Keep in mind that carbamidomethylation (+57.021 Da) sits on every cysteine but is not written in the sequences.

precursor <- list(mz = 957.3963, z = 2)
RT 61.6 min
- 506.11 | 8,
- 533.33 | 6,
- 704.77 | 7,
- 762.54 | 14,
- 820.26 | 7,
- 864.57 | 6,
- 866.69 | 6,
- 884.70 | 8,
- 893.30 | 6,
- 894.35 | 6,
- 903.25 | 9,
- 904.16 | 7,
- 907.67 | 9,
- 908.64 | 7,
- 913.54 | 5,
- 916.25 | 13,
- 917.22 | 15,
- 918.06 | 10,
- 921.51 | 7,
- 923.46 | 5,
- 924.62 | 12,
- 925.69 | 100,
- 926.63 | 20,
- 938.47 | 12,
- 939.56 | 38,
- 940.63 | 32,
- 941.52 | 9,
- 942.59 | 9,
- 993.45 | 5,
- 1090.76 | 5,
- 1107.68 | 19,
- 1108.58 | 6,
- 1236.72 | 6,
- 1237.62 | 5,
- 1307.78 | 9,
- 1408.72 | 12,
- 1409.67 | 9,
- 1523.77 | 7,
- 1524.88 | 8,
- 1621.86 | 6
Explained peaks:
884.70 b13²⁺
Possible peptides: {"M[Oxidation]QEQEETM[Oxidation]WRQEEK": "50%"}
Observed mass: 1912.778 Da

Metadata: Sample from Homo sapiens. Recorded for this sample: material: carotid atherosclerotic plaque tissue; clinical group: carotid atherosclerosis; method: SDS-PAGE in-gel tryptic digest, label-free LC-MS/MS; fraction: gel band 4. Digestion protease: trypsin. Fragment ions were generated by CID. The fragment scans are low resolution (about ±0.5 m/z).